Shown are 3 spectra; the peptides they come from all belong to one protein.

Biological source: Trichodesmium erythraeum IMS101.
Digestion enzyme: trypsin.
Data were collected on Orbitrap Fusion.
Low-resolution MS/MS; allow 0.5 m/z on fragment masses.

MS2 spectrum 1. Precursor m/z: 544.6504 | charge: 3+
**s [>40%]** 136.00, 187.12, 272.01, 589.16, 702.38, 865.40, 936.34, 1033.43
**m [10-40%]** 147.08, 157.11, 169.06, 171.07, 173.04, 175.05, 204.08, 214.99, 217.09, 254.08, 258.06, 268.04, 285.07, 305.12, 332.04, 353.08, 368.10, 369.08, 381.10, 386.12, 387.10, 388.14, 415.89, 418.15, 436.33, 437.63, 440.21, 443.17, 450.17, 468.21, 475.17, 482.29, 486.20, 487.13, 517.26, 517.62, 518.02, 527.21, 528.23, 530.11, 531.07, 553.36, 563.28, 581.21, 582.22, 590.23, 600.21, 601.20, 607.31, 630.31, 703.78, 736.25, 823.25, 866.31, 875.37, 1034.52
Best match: TLVATLPAYLNGLTGK
Reliability: high, 99%
Identified fragments: 147.08 = y1, 204.08 = y2, 305.12 = y3, 418.15 = y4, 475.17 = y5, 589.16 = y6, 702.38 = y7, 865.40 = y8, 936.34 = y9, 1033.43 = y10, 517.26 = y10(2+), 214.99 = b2, 486.20 = b5, 581.21 = b6-H2O, 187.12 = a2, 136.00 = imm. Y, 590.23 = y6 iso1, 866.31 = y8 iso1, 1034.52 = y10 iso1

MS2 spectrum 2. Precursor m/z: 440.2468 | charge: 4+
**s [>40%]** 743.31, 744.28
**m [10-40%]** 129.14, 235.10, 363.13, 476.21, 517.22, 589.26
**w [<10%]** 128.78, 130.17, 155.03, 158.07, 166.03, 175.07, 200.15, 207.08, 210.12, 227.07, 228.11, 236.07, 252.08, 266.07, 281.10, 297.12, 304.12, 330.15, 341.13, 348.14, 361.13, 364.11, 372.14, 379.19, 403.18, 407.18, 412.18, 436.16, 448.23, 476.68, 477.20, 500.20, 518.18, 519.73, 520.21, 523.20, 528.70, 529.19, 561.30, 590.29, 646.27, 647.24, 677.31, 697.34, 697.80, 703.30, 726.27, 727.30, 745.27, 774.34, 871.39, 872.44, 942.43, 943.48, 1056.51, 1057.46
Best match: IPHQLLNAKPENVER
Reliability: high, 99%
Identified fragments: 175.07 = y1, 304.12 = y2, 403.18 = y3, 517.22 = y4, 646.27 = y5, 743.31 = y6, 871.39 = y7, 942.43 = y8, 1056.51 = y9, 774.34 = y13(2+), 348.14 = b3, 476.21 = b4, 589.26 = b5, 158.07 = y1-NH3, 726.27 = y6-NH3, 330.15 = b3-H2O, 518.18 = y4 iso1, 590.29 = b5 iso1, 647.24 = y5 iso1, 727.30 = y6-NH3 iso1, 744.28 = y6 iso1, 872.44 = y7 iso1, 943.48 = y8 iso1, 1057.46 = y9 iso1

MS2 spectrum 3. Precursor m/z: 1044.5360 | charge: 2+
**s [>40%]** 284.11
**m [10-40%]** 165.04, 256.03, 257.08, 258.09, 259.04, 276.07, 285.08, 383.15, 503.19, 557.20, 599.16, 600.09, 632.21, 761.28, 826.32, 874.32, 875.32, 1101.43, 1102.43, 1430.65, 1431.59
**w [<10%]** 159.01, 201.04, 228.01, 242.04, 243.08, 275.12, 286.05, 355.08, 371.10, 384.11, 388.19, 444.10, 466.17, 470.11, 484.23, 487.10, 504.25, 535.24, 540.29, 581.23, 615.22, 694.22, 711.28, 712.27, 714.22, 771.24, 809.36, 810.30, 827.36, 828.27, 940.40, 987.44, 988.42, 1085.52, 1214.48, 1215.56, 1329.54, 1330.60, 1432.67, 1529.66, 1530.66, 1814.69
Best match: FQPWVTDINILEEDIQK
Reliability: high, 99%
Identified fragments: 275.12 = y2, 388.19 = y3, 503.19 = y4, 632.21 = y5, 761.28 = y6, 1329.54 = y11, 1430.65 = y12, 1529.66 = y13, 276.07 = b2, 371.10 = y3-NH3, 615.22 = y5-NH3, 355.08 = b3-H2O, 258.09 = y2-NH3 or b2-H2O, 874.32 = b7 or y7, 1101.43 = b9 or y9, 1214.48 = b10 or y10, 159.01 = imm. W, 504.25 = y4 iso1, 1330.60 = y11 iso1, 1431.59 = y12 iso1

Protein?
Protein translocase subunit SecA (secA, Q10VW7).

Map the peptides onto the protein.
FQPWVTDINILEEDIQK (17-33), TLVATLPAYLNGLTGK (112-127), IPHQLLNAKPENVER (459-473).

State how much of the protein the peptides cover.
5% coverage, from 48 of 936 residues.